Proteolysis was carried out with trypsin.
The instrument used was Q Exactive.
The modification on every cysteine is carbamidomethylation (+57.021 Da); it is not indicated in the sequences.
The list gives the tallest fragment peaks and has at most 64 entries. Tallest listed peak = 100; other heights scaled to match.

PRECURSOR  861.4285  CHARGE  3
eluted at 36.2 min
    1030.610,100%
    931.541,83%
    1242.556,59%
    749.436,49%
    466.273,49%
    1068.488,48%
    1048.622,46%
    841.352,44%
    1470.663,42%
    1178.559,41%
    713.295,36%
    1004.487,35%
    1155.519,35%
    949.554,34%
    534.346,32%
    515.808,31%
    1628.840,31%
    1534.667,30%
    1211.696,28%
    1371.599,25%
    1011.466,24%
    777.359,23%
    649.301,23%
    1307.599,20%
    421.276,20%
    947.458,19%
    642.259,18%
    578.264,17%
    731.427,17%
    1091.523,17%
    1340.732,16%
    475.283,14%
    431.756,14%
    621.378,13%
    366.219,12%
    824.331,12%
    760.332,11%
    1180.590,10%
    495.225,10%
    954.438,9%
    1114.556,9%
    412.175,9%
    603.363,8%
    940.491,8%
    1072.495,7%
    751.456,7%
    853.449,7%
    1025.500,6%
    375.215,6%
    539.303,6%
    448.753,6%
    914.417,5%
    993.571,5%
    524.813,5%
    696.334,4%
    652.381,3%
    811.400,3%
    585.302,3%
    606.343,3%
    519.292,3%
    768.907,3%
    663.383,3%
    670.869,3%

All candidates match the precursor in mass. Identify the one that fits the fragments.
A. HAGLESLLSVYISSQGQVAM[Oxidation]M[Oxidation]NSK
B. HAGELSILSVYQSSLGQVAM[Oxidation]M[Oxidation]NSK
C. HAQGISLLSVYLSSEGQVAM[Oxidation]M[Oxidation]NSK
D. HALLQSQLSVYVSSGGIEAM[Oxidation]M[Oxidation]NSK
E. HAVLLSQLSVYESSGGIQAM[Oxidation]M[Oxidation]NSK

HAVLLSQLSVYESSGGIQAM[Oxidation]M[Oxidation]NSK, option E.

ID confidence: 99%
Ions assigned: b7-H2O++ 366.219 | b7++ 375.215 | y7-H2O++ 412.175 | b8++ 431.756 | b9-H2O++ 466.273 | b9++ 475.283 | y4 495.225 | b10-H2O++ 515.808 | b10++ 524.813 | b5 534.346 | y11++ 578.264 | b6-H2O 603.363 | b11++ 606.343 | b6 621.378 | y5 642.259 | y6-CH4SO 649.301 | b12++ 670.869 | y6 713.295 | b7-H2O 731.427 | b7 749.436 | y7-CH4SO 777.359 | y7-NH3 824.331 | y7 841.352 | b9-H2O 931.541 | b9 949.554 | y8 954.438 | y10-CH4SO 1004.487 | y9 1011.466 | b10-H2O 1030.610 | b10 1048.622 | y10 1068.488 | y20-H2O++ 1072.495 | y11-CH4SO 1091.523 | y11 1155.519 | y12-CH4SO 1178.559 | b11 1211.696 | y12 1242.556 | y13-CH4SO 1307.599 | b12 1340.732 | y13 1371.599 | y14-CH4SO 1470.663 | y14 1534.667 | b16 1628.840